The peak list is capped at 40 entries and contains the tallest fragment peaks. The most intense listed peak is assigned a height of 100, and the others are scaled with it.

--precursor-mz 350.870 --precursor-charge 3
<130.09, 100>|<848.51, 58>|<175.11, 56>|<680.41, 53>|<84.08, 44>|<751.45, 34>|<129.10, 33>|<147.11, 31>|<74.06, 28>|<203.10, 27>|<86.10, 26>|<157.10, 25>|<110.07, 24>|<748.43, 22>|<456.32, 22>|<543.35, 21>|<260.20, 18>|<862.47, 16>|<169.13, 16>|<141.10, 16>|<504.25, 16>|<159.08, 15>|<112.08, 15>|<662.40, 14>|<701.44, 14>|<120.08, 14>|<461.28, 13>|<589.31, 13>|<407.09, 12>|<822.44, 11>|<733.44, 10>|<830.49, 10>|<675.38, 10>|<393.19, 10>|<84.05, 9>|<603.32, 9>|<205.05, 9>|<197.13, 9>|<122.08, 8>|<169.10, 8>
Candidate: TTPAHSPVLK
Estimated confidence: very strong
Molecular formula: C47H79N13O14; Intensity explained: 76%; Bond coverage: 7 of 9; Source protein: Angiomotin-like protein 1 (AMOTL1, Q8IY63); Position in protein: 901-910; Taxon: Homo sapiens; Precursor neutral mass: 1049.588 Da; Order taken from the database: P7-V8
What each peak is:
147.11 → y(1)
74.06 → y(1)++
260.20 → y(2)
456.32 → y(4)
543.35 → y(5)
680.41 → y(6)
751.45 → y(7)
848.51 → y(8)
203.10 → b(2)
129.10 → y(1)-H2O
130.09 → y(1)-NH3
662.40 → y(6)-H2O
733.44 → y(7)-H2O
830.49 → y(8)-H2O
175.11 → a(2)
141.10 → int. PA-CO
169.10 → int. PA
169.13 → int. PV-CO
197.13 → int. PV
393.19 → int. PAHS
589.31 → int. PAHSPV
84.08 → imm(K-NH3)
86.10 → imm(L/I)
110.07 → imm(H)

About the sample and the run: In terms of species, the sample is from Homo sapiens. Sample preparation did not include digestion with a protease. Instrument of acquisition: orbitrap.